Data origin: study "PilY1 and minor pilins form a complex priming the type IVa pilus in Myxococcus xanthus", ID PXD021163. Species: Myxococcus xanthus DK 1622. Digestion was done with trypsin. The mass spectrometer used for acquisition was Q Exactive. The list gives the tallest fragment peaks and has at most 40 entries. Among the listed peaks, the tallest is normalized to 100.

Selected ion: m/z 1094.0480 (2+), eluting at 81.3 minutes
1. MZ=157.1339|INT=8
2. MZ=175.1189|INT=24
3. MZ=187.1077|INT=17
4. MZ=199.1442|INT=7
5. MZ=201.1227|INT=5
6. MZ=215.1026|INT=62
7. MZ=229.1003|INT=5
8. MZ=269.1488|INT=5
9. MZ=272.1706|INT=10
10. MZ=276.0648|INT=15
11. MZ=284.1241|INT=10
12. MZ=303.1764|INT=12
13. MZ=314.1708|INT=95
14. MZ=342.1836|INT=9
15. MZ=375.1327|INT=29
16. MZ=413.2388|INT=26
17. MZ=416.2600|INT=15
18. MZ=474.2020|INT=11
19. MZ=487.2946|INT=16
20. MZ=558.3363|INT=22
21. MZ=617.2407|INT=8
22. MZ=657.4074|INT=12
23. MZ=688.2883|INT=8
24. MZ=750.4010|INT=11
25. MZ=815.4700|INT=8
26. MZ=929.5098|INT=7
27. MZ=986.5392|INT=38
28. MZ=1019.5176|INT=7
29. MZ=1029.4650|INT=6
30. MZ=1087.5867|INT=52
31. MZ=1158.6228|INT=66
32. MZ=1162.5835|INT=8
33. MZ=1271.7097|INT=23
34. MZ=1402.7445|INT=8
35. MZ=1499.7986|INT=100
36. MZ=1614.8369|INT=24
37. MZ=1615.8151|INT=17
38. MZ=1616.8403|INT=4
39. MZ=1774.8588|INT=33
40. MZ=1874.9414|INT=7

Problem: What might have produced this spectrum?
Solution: DVVVC[+57.0215]DPMLATGNSAVAALQR - 0.99

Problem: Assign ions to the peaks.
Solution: {"y1": 175.1189, "y2": 303.1764, "y3": 416.2600, "y4": 487.2946, "y5": 558.3363, "y6": 657.4074, "y8": 815.4700, "y9": 929.5098, "y10": 986.5392, "y11": 1087.5867, "y12": 1158.6228, "y13": 1271.7097, "y14": 1402.7445, "y15": 1499.7986, "y15++": 750.4010, "y16": 1614.8369, "y17": 1774.8588, "b2": 215.1026, "b3": 314.1708, "b4": 413.2388, "b6": 688.2883, "b9": 1029.4650, "a2": 187.1077, "internal VV": 199.1442, "internal PM": 229.1003, "internal C[+57.0215]D": 276.0648, "internal PML": 342.1836, "internal VC[+57.0215]D": 375.1327, "internal VVC[+57.0215]D": 474.2020}

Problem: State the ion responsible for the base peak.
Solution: m/z 1499.7986 is identified as y15, representing the last 15 residues (PMLATGNSAVAALQR), charge 1+.

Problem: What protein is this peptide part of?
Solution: Uracil phosphoribosyltransferase (upp, Q1DG16), residues 128 to 148.

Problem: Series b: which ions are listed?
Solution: b2, b3, b4, b6 and b9.

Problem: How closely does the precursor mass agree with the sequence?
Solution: Error -0.4 ppm vs. calculated m/z 1094.0485.